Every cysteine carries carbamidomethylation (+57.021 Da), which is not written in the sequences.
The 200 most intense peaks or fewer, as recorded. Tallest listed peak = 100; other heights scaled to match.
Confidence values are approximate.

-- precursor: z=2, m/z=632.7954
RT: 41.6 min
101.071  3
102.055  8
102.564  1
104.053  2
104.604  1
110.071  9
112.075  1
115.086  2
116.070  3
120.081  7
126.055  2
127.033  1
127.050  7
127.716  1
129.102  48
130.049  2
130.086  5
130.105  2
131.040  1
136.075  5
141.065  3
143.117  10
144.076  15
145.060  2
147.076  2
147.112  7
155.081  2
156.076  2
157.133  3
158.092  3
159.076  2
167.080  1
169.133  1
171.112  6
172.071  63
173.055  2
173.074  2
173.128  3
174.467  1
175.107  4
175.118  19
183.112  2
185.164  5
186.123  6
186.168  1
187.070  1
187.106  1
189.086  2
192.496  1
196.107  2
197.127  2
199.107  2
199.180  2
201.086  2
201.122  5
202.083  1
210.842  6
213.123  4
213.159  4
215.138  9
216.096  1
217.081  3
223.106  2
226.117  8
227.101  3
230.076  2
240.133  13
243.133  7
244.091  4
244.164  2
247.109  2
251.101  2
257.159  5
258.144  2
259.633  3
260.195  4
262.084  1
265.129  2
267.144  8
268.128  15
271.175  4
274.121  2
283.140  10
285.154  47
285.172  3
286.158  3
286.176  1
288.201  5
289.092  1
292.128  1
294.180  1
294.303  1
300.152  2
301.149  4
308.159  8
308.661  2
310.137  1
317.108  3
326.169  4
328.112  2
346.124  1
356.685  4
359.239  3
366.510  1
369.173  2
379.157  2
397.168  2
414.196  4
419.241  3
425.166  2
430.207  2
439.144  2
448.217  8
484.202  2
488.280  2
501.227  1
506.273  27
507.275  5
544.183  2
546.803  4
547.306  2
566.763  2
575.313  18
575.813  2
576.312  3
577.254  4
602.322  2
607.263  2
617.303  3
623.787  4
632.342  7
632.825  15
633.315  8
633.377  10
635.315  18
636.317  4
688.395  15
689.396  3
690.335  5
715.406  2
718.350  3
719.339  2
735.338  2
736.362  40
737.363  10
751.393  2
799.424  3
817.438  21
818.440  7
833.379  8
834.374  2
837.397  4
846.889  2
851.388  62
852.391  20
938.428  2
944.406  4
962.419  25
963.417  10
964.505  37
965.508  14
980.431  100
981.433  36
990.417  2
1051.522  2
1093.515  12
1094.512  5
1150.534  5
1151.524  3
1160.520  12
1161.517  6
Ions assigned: y1 +R (175.118); y2 +L (288.201); y3 +M (419.241); y4 +S (506.273); y5 +E (635.315); y6 +T (736.362); y7 +D (851.388); y8 +E (980.431); y9 +L (1093.515); y10 +G (1150.534); b2 +NG (172.071); b3 +L (285.154); b4 +E (414.196); y1-NH3 (158.092); y2-NH3 (271.175); y5-H2O (617.303); y6-H2O (718.350); y6-NH3 (719.339); y7-H2O (833.379); y8-H2O (962.419); y10-H2O^2+ (566.763); b3-H2O (267.144); b3-NH3 (268.128); b4-NH3 (397.168); a2 (144.076); a3 (257.159); precursor-H2O^2+ (623.787); int(GL-CO) (143.117); int(GL) (171.112); int(DT-CO) (189.086); int(LE-CO) (215.138); int(DT) (217.081); int(LE) (243.133); int(GLE) (300.152); int(EDT-H2O) (328.112); int(EDT) (346.124); imm E (102.055); imm M (104.053); b2 iso1 (173.074); b3 iso1 (286.158); y4 iso1 (507.275); y5 iso1 (636.317); y6 iso1 (737.363); y7 iso1 (852.391); y8-H2O iso1 (963.417); y8 iso1 (981.433); y9 iso1 (1094.512)
Sequence: NGLEDTESMLR
Estimated confidence: 99%
Modified residues: none
Molecular formula: C50H85N15O21S
Error: -0.2 ppm
Protein match: Ribosome-binding protein 1-like (LOC116301044, A0A6P8IH09)
Observed mass: 1263.576 Da

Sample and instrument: Derived from Actinia fragacea. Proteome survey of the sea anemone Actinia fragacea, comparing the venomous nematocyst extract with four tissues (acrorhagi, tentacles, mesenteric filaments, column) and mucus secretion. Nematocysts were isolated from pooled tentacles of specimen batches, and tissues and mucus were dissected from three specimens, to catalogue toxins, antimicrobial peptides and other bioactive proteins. The sample: extract: SDT buffer protein extract, trypsin digest. The digestion used trypsin. Instrument: Q Exactive HF.